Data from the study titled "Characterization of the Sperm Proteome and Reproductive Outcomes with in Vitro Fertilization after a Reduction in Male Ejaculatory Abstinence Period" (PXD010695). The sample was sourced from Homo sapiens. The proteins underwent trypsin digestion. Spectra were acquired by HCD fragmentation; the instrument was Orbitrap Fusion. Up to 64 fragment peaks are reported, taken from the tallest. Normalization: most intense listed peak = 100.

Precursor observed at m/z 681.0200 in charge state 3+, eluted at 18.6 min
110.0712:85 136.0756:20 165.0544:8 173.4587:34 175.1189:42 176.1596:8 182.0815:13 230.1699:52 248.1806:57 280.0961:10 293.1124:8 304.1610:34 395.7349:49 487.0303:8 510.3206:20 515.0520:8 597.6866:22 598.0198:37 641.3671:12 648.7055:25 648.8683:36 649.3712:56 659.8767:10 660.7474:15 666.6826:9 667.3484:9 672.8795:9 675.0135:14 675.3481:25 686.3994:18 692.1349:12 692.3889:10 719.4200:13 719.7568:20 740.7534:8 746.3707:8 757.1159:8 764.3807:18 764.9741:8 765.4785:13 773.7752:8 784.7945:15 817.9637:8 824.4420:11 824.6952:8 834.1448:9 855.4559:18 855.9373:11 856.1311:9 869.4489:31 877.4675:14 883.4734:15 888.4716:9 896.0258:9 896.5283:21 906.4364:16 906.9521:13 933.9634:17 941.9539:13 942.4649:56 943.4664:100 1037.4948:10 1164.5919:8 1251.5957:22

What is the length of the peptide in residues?
13 amino acid residues.

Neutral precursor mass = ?
Using (m/z − 1.00728) × 3, the mass is 2040.038 Da.

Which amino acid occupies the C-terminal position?
Arginine (R)

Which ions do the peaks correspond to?
ion	m/z
y1	175.12
y2	304.16
y4++	395.73
y7	1164.59
b5	764.38
b6	877.47
b7	1037.49
b9	1251.60
b11++	869.45
b12++	933.96
y5-NH3	888.47
b5-H2O	746.37
p-H2O+++	675.01
p-NH3+++	675.35
intact tag	230.17

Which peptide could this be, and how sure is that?
[TMT6plex]-TC[Carbamidomethyl]VSSLC[Carbamidomethyl]VN[Deamidated]K[TMT6plex]EER
Chance of being right: 0.99

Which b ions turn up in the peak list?
b5, b6, b7, b9, b11 and b12.

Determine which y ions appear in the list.
y1, y2, y4 and y7.

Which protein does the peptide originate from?
Protein FAM170A (FAM170A, A1A519), residues 112 to 124.